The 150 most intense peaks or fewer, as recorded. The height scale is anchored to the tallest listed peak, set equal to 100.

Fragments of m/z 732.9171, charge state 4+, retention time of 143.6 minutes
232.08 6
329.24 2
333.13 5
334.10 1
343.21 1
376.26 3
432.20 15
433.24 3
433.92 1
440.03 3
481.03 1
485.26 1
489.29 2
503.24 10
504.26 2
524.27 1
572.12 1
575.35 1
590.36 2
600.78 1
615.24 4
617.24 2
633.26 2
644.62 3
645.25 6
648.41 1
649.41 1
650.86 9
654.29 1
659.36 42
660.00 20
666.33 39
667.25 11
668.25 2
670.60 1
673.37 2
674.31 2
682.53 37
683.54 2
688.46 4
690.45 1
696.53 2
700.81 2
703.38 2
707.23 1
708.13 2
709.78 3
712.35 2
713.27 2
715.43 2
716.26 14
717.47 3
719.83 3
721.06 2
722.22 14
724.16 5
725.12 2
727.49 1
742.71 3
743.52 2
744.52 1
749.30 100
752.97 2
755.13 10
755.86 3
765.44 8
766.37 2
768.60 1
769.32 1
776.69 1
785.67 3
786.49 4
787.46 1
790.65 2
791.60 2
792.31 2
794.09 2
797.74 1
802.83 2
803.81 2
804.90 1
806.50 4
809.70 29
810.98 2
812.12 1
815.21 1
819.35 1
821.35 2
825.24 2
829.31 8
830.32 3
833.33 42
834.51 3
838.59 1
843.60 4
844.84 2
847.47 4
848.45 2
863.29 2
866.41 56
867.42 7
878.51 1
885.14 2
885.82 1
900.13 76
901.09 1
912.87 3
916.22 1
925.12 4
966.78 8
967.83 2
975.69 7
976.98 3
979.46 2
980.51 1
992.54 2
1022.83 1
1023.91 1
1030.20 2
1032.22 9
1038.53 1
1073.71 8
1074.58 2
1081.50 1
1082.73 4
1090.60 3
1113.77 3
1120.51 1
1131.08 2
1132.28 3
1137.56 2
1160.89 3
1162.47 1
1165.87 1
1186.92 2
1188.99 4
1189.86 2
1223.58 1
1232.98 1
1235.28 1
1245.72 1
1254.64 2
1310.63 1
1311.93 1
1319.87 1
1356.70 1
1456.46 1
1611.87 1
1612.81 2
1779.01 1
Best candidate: (tmt)-STATISGLK(tmt)PGVDYTITVYAVTGR
Confidence in the match: near certain
Alternatives: none
Calculated monoisotopic mass: 2927.6374 Da; Precursor error: +0.7 ppm; Explained intensity: 46%; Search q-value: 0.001; Protein match: Fibronectin (FN1, P02751); Taxon: Homo sapiens; Neutral mass: 2927.639 Da; Residues whose order the peaks leave open: S1-T4, S6-G7, L8-K9, P10-D13, G23-R24
What each peak is: 749.30 y(14)-H2O++ or y(14)-NH3++; 866.41 y(8); 659.36 b(9)++; 666.33 y(6); 432.20 y(4); 667.25 y(6) isotope; 503.24 y(5); 1032.22 b(16)++; 1073.71 b(17)-H2O++; 829.31 b(7)-H2O; 966.78 b(15)-H2O++; 765.44 y(7); 867.42 y(8) isotope; 975.69 b(15)++; 232.08 y(2); 333.13 y(3); 843.60 b(13)++; 925.12 b(14)++; 847.47 b(7); 1082.73 b(17)++; 806.50 y(15)++; 433.24 y(4) isotope; 1113.77 y(19)++; 830.32 b(7)-H2O isotope; 1132.28 b(18)++; 590.36 b(4); 703.38 b(5); 979.46 y(9); 766.37 y(7) isotope; 504.26 y(5) isotope; 980.51 y(9) isotope

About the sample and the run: The sample is from Homo sapiens. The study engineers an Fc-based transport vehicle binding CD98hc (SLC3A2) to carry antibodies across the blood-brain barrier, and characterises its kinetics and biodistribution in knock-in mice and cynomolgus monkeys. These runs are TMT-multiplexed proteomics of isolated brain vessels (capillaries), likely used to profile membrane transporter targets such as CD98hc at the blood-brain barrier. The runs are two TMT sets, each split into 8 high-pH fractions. The digestion used trypsin. Mass spectrometer: Orbitrap Fusion. Fragmentation method: CID. MS2 resolution: low (0.5 m/z tolerance).